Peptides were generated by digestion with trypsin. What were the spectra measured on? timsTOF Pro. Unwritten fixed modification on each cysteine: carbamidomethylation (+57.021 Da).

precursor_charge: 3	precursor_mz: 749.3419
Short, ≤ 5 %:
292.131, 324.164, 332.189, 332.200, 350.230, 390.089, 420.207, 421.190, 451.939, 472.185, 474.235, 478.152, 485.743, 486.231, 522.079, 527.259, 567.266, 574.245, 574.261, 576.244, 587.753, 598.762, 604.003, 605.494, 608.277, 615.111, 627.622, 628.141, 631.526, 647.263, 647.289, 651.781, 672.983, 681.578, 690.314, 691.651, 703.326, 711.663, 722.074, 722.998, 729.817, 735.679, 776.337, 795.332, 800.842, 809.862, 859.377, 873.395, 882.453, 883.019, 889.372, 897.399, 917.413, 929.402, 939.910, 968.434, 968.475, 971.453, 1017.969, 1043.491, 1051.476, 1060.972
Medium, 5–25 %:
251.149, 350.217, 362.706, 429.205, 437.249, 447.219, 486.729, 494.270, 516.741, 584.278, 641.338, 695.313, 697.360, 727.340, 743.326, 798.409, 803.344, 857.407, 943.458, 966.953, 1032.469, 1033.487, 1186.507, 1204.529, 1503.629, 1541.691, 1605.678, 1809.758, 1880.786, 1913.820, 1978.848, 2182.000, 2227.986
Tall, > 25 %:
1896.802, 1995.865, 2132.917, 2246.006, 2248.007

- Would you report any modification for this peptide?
  Yes, record oxidation on M15.

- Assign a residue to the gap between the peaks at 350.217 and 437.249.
  Difference 87.032, in line with serine (S) (residue mass 87.032).

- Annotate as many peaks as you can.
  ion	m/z
y3+ +GQK	332.19
y4+ +D	447.22
y5+ +H	584.28
y6+ +I	697.36
y7+ +T	798.41
y9+ +SM[Oxidation]	1032.47
y9++	516.74
y10++ +D	574.26
y11+ +G	1204.53
y14++ +GGA	695.31
y16+ +TD	1605.68
y16++	803.34
y18+ +GF	1809.76
y19+ +S	1896.80
y20+ +V	1995.87
y21+ +H	2132.92
b2+ +LH	251.15
b3+ +V	350.22
b4+ +S	437.25
b5+ +G	494.27
b6+ +F	641.34
b8+ +TD	857.41
b8++	429.21
b10+ +GG	971.45
b10++	486.23
y9-CH4SO+	968.48
y11-H2O+	1186.51
y20-NH3+	1978.85
b8-H2O++	420.21
b13-H2O++	598.76
a10+	943.46
precursor+	2246.01
internal SGF	292.13
internal HVS	324.16

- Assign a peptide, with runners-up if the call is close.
  LHVSGFTDGGAGDSM[Oxidation]TIHDGQK (high)

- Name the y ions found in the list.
  y3, y4, y5, y6, y7, y9, y10, y11, y14, y16, y18, y19, y20 and y21.